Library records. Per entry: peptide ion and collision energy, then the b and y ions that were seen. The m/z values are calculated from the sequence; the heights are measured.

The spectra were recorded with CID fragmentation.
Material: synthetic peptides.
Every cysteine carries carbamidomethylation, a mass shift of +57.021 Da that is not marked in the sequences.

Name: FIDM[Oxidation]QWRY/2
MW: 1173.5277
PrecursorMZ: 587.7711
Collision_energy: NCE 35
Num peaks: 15
182.081 3 y1
261.160 11 b2
338.182 19 y2
376.187 8 b3
457.695 8 y6++
497.234 100 b7++
514.237 5 y7++
523.222 3 b4
524.262 13 y3
651.281 3 b5
652.320 8 y4
799.356 8 y5
837.360 10 b6
914.383 53 y6
993.461 8 b7

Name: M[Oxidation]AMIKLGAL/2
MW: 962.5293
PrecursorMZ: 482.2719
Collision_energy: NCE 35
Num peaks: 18
203.139 5 y2
219.080 30 b2
260.160 2 y3
350.120 47 b3
352.695 2 b6++
373.245 19 y4
381.206 5 b7++
408.754 12 y8++
416.725 100 b8++
463.204 27 b4
501.340 38 y5
591.299 15 b5
614.424 75 y6
704.383 11 b6
745.464 54 y7
761.405 9 b7
816.501 8 y8
832.442 60 b8

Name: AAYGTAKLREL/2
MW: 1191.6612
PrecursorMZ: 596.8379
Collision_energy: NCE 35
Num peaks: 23
261.145 3 y2
306.145 1 b3
329.716 1 y5++
363.166 2 b4
365.235 2 y6++
415.758 5 y7++
417.246 13 y3
444.269 18 y8++
464.214 3 b5
466.769 10 b9++
525.801 100 y9++
530.330 26 y4
531.291 30 b10++
535.251 4 b6
561.319 19 y10++
658.425 21 y5
663.346 2 b7
729.462 24 y6
776.430 7 b8
830.509 12 y7
887.531 26 y8
932.531 2 b9
1050.594 7 y9

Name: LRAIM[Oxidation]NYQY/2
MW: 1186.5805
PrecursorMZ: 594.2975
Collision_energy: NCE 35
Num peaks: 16
182.081 4 y1
270.192 3 b2
310.140 8 y2
439.731 20 b7++
454.314 8 b4
473.203 4 y3
503.761 100 b8++
537.755 3 y8++
587.246 2 y4
601.349 6 b5
715.392 8 b6
734.281 6 y5
878.455 27 b7
918.403 3 y7
1006.514 17 b8
1074.504 2 y8

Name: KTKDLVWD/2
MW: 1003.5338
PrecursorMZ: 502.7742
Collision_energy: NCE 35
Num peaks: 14
230.150 4 b2
320.124 64 y2
343.216 2 b6++
358.245 5 b3
419.193 6 y3
436.255 80 b7++
473.272 11 b4
532.277 6 y4
586.356 13 b5
647.304 2 y5
685.424 100 b6
775.398 8 y6
871.504 5 b7
876.446 34 y7

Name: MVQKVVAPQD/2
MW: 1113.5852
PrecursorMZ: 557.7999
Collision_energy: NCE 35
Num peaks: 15
231.116 3 b2
262.103 3 y2
359.156 47 y3
430.193 85 y4
442.745 6 y8++
487.270 2 b4
491.281 13 b9++
492.280 8 y9++
529.262 4 y5
586.338 4 b5
628.330 2 y6
685.407 100 b6
756.425 65 y7
853.496 1 b8
884.484 8 y8

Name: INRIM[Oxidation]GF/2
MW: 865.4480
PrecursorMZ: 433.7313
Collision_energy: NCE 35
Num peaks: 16
166.086 40 y1
223.108 63 y2
228.134 11 b2
249.163 2 b4++
320.168 6 y5++
322.681 11 b5++
351.192 78 b6++
370.143 36 y3
377.189 10 y6++
384.235 24 b3
483.227 13 y4
497.319 43 b4
639.328 35 y5
644.355 100 b5
701.376 48 b6
753.371 38 y6

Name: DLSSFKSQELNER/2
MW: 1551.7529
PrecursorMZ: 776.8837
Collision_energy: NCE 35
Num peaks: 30
229.118 2 b2
304.162 4 y2
316.150 3 b3
383.193 1 b7++
403.182 1 b4
418.204 11 y3
502.262 9 y8++
511.743 3 b9++
531.289 21 y4
550.251 5 b5
568.285 1 b10++
575.796 12 y9++
619.312 13 y10++
625.307 3 b11++
660.331 16 y5
662.828 49 y11++
678.346 3 b6
689.828 3 b12++
719.370 68 y12++
765.378 5 b7
788.390 12 y6
875.422 100 y7
893.436 4 b8
1003.517 35 y8
1022.479 8 b9
1135.563 2 b10
1150.585 15 y9
1237.617 6 y10
1324.649 4 y11
1378.649 3 b12

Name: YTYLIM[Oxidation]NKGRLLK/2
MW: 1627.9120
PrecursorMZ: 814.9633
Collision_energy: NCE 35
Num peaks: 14
428.182 40 b3
541.266 60 b4
586.404 100 y5
601.376 20 y10++
628.826 40 b10++
654.350 40 b5
682.908 80 y11++
685.368 60 b11++
714.498 20 y6
733.432 60 y12++
741.911 100 b12++
828.541 60 y7
975.577 80 y8
1088.661 60 y9

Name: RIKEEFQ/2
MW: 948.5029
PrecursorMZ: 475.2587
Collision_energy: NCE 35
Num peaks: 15
147.076 26 y1
264.169 3 b4++
270.192 14 b2
294.145 29 y2
328.690 8 b5++
397.208 4 y6++
398.287 27 b3
402.224 43 b6++
423.187 3 y3
527.330 20 b4
552.230 2 y4
656.373 57 b5
680.325 5 y5
793.409 2 y6
803.441 100 b6

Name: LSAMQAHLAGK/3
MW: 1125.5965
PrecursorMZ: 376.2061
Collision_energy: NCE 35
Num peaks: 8
201.123 13 b2
263.161 1 y5++
362.709 2 y7++
370.181 27 b7++
428.229 12 y8++
463.747 100 y9++
507.263 74 y10++
596.352 2 y6